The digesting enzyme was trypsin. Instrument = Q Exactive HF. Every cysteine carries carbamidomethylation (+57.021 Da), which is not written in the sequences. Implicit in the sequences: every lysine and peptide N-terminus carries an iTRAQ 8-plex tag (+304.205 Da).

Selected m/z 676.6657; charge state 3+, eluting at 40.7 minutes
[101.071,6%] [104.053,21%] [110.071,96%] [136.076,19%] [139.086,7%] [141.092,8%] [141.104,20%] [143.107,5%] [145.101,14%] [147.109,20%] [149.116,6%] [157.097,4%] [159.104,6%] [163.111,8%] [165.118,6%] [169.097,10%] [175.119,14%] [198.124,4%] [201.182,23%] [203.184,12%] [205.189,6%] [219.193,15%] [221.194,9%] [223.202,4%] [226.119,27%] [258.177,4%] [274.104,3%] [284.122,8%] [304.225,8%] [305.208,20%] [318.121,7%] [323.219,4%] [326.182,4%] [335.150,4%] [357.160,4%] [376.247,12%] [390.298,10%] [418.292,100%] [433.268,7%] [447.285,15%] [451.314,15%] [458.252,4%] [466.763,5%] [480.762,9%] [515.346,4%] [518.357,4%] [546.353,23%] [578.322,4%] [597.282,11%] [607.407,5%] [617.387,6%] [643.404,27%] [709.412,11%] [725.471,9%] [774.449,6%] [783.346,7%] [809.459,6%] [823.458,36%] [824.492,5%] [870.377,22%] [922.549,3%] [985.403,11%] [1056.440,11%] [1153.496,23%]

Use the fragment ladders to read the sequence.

Precursor at m/z 676.6657 and 3+, hence neutral mass 2026.975 Da.

y series, read from the C-terminus, beginning at water plus a proton (19.018):
y1 175.119: +156.101 = R
y2 335.150: +160.031 = C(+57.02)
y4 597.282: +262.132 = possibly V + Y
y ion 783.346: +186.064 = possibly W, or A + D, or E + G
y ion 870.377: +87.031 = S
y ion 985.403: +115.026 = D
y ion 1056.440: +71.037 = A
y ion 1153.496: +97.056 = P
Subtracting the last y ion from MH+: 874.49 = a gap, not read here

Take a proton (1.007) as the start and read the b series from the N-terminus:
b1 418.292: +417.285 = L/I with the terminal +304.21
b2 515.346: +97.054 = P
b3 643.404: +128.058 = Q
b4 774.449: +131.045 = M

Given the precursor mass, the b ion at 774.449 and the y ion at 1153.496 break bonds that are 101.04 apart: T

Together the steps give LPQMTPADS(186.064 Da)(262.132 Da)CR, with each open stretch written as its mass. Mass does not tell L from I, so L stands for either.

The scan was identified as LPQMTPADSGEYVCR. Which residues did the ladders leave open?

GE weighs 186.064, for the gap of 186.064.
YV weighs 262.132, for the gap of 262.132.
Its calculated mass is 2026.976 Da, and the precursor gives 2026.975.

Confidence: 99%
Matched peaks: 101.071 -> Imm-Q, 104.053 -> Imm-M, 136.076 -> Imm-Y, 175.119 -> y1, 274.104 -> internal ADS, 284.122 -> internal PAD, 318.121 -> y2-NH3, 335.150 -> y2, 357.160 -> internal PQM, 390.298 -> a1, 418.292 -> b1, 515.346 -> b2, 597.282 -> y4, 643.404 -> b3, 774.449 -> b4, 783.346 -> y6, 870.377 -> y7, 985.403 -> y8, 1056.440 -> y9, 1153.496 -> y10
Probably co-isolated: AAVYNHFISDGVK/3 at m/z 677.05, with 447.285 -> b2, 546.353 -> b3, 607.407 -> y3, 823.458 -> b5, 922.549 -> y6